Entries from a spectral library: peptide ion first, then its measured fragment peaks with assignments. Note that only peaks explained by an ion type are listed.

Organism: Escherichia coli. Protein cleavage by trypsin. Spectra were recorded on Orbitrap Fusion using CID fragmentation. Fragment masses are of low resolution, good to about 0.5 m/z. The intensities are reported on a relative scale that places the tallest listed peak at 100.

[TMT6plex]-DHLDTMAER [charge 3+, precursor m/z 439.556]
175.07	5	y1
241.62	9	b2^2
298.19	13	b3^2
345.20	5	b1
346.89	9	b4-H2O^2
352.68	2	y6-H2O^2
355.78	100	b4^2
375.20	29	y3
376.27	4	y3+i
397.33	27	b5-H2O^2
406.25	27	b5^2
409.31	17	y7-H2O^2
418.25	6	y7^2
433.56	94	precursor-H2O^3
454.31	4	a2
464.29	5	b2-H2O
471.88	7	b6^2
482.35	91	b2
486.92	2	y8^2
506.22	23	y4
571.81	8	b8^2
595.23	3	b3
607.24	58	y5
608.35	13	y5+i
704.28	6	y6-H2O
710.33	3	b4
722.30	57	y6
723.42	16	y6+i
835.40	3	y7
836.42	1	y7+i
ID confidence: 99%

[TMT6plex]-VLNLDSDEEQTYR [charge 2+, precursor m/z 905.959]
329.21	8	b1
442.25	8	b2
556.33	16	b3
567.15	10	y4
678.29	8	y5-H2O
696.24	11	y5
784.50	75	b5
825.38	39	y6
897.07	100	precursor-H2O^2
986.49	41	b7
1027.42	49	y8
1028.55	7	y8+i
1098.56	11	b8-NH3
1115.47	17	b8
1142.42	16	y9
1244.48	18	b9
1255.46	8	y10
1369.46	13	y11
1482.61	24	y12
1636.74	8	b12
ID confidence: 99%